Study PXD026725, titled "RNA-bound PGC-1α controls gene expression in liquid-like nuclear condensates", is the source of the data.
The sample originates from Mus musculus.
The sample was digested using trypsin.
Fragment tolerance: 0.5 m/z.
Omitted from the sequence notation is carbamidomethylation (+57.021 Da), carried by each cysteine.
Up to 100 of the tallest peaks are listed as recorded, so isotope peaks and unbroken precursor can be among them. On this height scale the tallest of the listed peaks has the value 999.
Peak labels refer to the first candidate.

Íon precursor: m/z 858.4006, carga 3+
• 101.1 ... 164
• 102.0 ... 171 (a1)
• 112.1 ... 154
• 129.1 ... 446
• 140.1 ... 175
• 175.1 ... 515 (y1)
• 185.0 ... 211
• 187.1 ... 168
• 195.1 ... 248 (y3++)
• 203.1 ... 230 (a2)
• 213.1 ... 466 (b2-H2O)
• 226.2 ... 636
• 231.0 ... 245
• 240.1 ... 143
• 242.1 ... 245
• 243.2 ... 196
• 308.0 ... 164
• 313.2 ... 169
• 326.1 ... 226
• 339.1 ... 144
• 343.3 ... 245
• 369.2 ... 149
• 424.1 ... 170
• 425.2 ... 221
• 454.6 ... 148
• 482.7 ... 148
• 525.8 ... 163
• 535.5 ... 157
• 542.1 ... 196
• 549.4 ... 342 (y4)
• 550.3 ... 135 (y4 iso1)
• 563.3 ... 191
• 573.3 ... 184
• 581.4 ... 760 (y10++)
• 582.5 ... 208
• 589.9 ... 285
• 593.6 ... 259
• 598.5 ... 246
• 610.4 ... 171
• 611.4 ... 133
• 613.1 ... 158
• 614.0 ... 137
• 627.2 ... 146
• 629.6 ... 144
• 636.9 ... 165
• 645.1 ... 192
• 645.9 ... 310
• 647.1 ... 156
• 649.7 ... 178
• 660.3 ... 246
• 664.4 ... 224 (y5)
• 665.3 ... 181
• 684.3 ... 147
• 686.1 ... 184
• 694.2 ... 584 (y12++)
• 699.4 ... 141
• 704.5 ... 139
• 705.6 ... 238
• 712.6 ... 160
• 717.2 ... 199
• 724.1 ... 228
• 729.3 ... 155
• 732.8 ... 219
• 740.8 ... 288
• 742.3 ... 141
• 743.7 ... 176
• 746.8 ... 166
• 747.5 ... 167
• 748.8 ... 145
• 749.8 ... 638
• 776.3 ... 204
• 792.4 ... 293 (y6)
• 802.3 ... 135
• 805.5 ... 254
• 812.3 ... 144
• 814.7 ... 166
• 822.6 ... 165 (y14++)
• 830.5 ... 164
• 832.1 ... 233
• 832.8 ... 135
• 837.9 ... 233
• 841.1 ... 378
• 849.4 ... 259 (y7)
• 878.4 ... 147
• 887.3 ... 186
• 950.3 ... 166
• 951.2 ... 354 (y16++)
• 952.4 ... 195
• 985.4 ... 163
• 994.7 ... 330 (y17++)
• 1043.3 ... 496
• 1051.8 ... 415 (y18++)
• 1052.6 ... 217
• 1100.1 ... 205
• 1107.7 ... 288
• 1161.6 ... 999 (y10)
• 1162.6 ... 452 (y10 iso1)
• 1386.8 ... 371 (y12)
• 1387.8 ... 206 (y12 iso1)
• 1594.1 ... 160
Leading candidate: ETLQNSEQEQPKPNTGKDCVDR, firm
PTMs: only the fixed ones | Monoisotopic mass: 2572.1824 Da | Error: -0.9 ppm | Cleavages seen: 12 of 21 | From protein: Leucine-rich repeat flightless-interacting protein 1 (Lrrfip1, Q3UZ39)